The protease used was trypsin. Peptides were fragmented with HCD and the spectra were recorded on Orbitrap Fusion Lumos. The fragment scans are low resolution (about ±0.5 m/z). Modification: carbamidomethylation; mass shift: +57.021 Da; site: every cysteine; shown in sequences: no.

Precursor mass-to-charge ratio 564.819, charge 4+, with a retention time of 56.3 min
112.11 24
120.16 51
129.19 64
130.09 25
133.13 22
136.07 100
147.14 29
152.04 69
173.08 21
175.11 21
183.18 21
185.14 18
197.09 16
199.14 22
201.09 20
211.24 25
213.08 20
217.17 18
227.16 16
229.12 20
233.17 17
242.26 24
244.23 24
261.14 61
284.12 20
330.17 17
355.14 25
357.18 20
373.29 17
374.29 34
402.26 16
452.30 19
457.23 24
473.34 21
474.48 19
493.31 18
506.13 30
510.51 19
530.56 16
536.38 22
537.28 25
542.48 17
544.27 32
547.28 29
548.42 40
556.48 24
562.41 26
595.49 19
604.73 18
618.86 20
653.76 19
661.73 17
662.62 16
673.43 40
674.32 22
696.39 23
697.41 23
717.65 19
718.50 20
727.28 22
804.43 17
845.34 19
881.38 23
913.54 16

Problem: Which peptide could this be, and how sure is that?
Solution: IKLTEKAEPLISEMEAVINK (prob. 99%)

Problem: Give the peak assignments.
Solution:
- 129.19: y1-H2O+
- 147.14: y1+
- 242.26: b2+
- 261.14: y2+
- 374.29: y3+
- 473.34: y4+
- 506.13: b9++
- 544.27: y5+
- 562.41: b10++
- 618.86: b11++
- 673.43: y6+
- 674.32: y6+ iso1
- 804.43: y7+
- 913.54: b8+